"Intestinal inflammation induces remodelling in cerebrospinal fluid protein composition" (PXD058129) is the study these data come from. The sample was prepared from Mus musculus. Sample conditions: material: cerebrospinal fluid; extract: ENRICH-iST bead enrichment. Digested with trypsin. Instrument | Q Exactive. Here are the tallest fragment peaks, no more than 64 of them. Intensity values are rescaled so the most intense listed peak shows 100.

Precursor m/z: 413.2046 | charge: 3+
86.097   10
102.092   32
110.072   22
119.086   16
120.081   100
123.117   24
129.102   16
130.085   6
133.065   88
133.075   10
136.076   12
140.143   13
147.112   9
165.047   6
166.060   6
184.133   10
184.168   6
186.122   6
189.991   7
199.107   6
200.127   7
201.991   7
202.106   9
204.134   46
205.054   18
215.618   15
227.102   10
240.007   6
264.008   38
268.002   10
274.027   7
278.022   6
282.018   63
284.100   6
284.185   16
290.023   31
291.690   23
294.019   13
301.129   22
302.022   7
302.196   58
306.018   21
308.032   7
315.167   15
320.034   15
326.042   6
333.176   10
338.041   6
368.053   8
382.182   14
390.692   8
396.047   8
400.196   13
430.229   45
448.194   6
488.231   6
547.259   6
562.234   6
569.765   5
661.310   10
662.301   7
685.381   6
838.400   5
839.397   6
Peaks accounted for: 147.112 is y1 | 204.134 is y2 | 333.176 is y3 | 430.229 is y4 | 215.618 is y4^2 | 838.400 is y7 | 488.231 is y8^2 | 569.765 is y9^2 | 400.196 is b3 | 547.259 is b4 | 661.310 is b5 | 129.102 is y1-H2O | 130.085 is y1-NH3 | 186.122 is y2-H2O | 315.167 is y3-H2O | 382.182 is b3-H2O | 448.194 is int YHF | 110.072 is imm(H) | 120.081 is imm(F) | 136.076 is imm(Y) | 839.397 is y7 13C
Top candidate: VYHFNFPEGK, confident
PTMs: none
Elemental formula: C60H80N14O15
Calculated mass: 1236.5928 Da
Share of listed intensity explained: 35%
Protein: Semaphorin-7A (Sema7a, Q9QUR8)
Location: 92-101
Species: Mus musculus